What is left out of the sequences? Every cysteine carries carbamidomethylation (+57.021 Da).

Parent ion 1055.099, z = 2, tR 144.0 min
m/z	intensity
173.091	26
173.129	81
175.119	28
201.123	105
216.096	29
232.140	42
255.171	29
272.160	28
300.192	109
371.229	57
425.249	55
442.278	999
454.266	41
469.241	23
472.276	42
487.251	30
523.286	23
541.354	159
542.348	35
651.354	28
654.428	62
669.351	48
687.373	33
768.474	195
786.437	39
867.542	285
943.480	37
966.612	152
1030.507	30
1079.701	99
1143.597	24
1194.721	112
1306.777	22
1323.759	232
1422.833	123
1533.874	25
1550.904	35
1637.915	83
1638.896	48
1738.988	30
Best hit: SLVATSQVEDLVVNLVPLGR (firm, 99%)
Monoisotopic mass: 2108.1841 Da; Matched intensity: 88%; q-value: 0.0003; Precursor neutral mass: 2108.183 Da; Order not fixed by the main ion series: S1-L2, L15-V16, P17-L18
Peaks accounted for:
173.091	26	int. AT
173.129	81	a(2)
175.119	28	y(1)
201.123	105	b(2)
216.096	29	int. SQ
232.140	42	y(2)
255.171	29	?
272.160	28	int. VAT
300.192	109	b(3)
371.229	57	b(4)
425.249	55	y(4)-NH3
442.278	999	y(4)
454.266	41	b(5)-H2O
469.241	23	?
472.276	42	b(5)
487.251	30	?
523.286	23	?
541.354	159	?
542.348	35	?
651.354	28	?
654.428	62	y(6)
669.351	48	b(7)-H2O
687.373	33	b(7)
768.474	195	y(7)
786.437	39	b(8)
867.542	285	y(8)
943.480	37	?
966.612	152	y(9)
1030.507	30	b(10)
1079.701	99	y(10)
1143.597	24	b(11)
1194.721	112	y(11)
1306.777	22	?
1323.759	232	y(12)
1422.833	123	y(13)
1533.874	25	y(14)-NH3
1550.904	35	y(14)
1637.915	83	y(15)
1638.896	48	?
1738.988	30	y(16)

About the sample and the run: Protease: trypsin. How were the spectra acquired? On Orbitrap Fusion, using HCD.